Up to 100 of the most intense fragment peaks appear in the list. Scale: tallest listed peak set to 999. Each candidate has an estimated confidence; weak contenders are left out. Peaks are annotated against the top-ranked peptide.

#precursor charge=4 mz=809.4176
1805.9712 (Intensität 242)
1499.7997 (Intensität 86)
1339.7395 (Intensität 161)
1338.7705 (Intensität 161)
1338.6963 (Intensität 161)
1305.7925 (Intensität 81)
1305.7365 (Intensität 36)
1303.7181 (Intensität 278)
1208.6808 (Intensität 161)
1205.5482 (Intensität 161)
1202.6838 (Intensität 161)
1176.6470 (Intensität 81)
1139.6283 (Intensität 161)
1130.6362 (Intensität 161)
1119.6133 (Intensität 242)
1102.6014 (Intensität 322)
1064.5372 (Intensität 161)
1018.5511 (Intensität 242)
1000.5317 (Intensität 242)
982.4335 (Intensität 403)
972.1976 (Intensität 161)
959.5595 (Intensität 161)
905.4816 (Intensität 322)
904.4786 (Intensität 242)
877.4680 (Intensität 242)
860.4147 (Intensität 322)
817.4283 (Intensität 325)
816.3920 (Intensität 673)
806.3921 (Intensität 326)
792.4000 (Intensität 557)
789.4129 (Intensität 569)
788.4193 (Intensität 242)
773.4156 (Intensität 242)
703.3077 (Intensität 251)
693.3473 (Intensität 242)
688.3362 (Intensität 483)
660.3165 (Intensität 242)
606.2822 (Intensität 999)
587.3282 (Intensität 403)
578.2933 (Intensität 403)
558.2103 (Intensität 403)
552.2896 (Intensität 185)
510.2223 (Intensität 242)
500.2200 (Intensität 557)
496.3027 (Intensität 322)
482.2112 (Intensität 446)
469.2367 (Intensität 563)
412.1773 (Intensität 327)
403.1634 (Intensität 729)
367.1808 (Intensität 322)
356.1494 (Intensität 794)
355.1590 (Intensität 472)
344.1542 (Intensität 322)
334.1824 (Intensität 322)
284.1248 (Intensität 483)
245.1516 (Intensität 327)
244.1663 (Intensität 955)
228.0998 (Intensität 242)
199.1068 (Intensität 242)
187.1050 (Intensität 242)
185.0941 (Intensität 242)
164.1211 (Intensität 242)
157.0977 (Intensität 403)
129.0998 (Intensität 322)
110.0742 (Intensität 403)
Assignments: 244.1663 (y2) | 356.1494 (internal PEE) | 816.3920 (b7) | 789.4129 (y7) | 469.2367 (y4-17) | 284.1248 (b3) | 703.3077 (b6)
Possible identities: {"GPEQYQIPSVTDIPEELHVSLLTTTQNPK": "90%"}
PTMs: none
Chemical formula: C143H228N36O49
Calculated monoisotopic mass: 3233.6456 Da
Error: -1.3 ppm
Bond coverage: 5 of 28
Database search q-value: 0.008

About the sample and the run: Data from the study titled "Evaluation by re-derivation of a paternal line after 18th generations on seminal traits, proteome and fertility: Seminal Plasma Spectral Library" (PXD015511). Species: Oryctolagus cuniculus. Recorded for this sample: strain: paternal line R; material: seminal plasma; extract: 1D SDS-PAGE gel slices, in-gel trypsin digest. The proteins were cleaved with trypsin. Spectra were acquired on TripleTOF 5600.